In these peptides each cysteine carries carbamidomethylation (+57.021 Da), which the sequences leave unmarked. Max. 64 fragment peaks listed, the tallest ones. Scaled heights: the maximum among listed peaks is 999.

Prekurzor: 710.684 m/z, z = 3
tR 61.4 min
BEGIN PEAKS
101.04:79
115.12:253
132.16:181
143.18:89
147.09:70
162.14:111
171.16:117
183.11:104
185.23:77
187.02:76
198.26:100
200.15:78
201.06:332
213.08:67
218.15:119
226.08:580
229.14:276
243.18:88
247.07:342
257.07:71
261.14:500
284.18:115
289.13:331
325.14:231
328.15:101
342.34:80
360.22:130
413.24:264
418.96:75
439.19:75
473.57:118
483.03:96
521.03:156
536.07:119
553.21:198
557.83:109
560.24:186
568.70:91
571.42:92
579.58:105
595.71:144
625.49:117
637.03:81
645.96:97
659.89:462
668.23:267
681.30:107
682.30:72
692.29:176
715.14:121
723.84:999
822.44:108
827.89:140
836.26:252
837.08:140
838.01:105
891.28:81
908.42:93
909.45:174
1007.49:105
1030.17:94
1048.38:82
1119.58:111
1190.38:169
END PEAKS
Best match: [+26.0157]-VYAGNEHNHAAQQPQVLDI, 0.85
Calculated monoisotopic mass: 2129.0290 Da
Share of listed intensity explained: 40%
Cleavages seen: 9 of 18
Measured neutral mass: 2129.030 Da
Residues whose order the peaks leave open: V1-Y2, A3-H9, P14-Q15, V16-L17
Labelled peaks: 132.16 y1 +I, 247.07 y2 +D, 289.13 b2 +[+26.0157]-VY, 1048.38 b9, 1119.58 b10 +A, 560.24 b10++, 1190.38 b11 +A, 595.71 b11++, 659.89 b12++ +Q, 723.84 b13++ +Q, 483.03 b13+++, 836.26 b15++ +PQ, 229.14 y2-H2O, 261.14 a2, 360.22 y3 or b3

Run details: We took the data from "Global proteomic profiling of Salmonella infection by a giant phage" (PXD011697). The sample analysed here came from Salmonella phage SPN3US. Recorded for this sample: material: cells; medium: M9CA medium with glucose. Digested with trypsin. MS/MS acquired on Orbitrap Fusion Lumos. Low-resolution MS/MS; allow 0.5 m/z on fragment masses.